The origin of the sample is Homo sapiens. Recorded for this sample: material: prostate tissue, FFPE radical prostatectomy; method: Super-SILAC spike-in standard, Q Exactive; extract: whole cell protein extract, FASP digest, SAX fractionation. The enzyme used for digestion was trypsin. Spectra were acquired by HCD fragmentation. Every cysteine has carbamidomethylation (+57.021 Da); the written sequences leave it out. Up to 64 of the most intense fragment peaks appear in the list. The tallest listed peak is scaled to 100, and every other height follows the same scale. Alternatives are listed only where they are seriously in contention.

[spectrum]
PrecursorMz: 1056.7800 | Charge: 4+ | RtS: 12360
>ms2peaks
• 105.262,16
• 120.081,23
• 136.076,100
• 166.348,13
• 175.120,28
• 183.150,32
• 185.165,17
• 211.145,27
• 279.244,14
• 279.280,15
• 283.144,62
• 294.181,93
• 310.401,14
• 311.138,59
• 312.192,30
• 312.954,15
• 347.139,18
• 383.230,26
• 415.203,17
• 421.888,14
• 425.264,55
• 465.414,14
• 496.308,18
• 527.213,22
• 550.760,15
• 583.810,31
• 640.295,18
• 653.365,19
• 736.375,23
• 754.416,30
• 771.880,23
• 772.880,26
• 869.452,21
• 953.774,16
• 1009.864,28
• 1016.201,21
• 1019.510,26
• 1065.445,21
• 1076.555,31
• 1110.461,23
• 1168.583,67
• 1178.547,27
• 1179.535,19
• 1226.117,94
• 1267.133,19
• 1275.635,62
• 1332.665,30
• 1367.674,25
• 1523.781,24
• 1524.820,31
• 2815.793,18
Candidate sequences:
1. YFTDLFDYLPLTALVDGQIFCLHGGLSPSIDTLDHIR as its M+1 isotope [0.90]
PTMs: only the fixed ones | Share of listed intensity explained: 66% | Bonds covered: 15 of 36 | Measured neutral mass: 4223.091 Da (M+1 peak)
Fragment assignments:
120.081 → imm F
136.076 → imm Y
175.120 → y1
183.150 → internal LP-28
211.145 → internal LP
283.144 → a2
294.181 → internal PLT-18
311.138 → b2
312.192 → internal PLT
383.230 → internal PLTA
425.264 → y3
496.308 → internal PLTAL
527.213 → b4
583.810 → y10^2
640.295 → b5
653.365 → y5
754.416 → y6
869.452 → y7
1019.510 → y18^2
1065.445 → b8
1168.583 → y21^2
1178.547 → b9
1226.117 → y22^2
1267.133 → y23-17^2
1275.635 → y23^2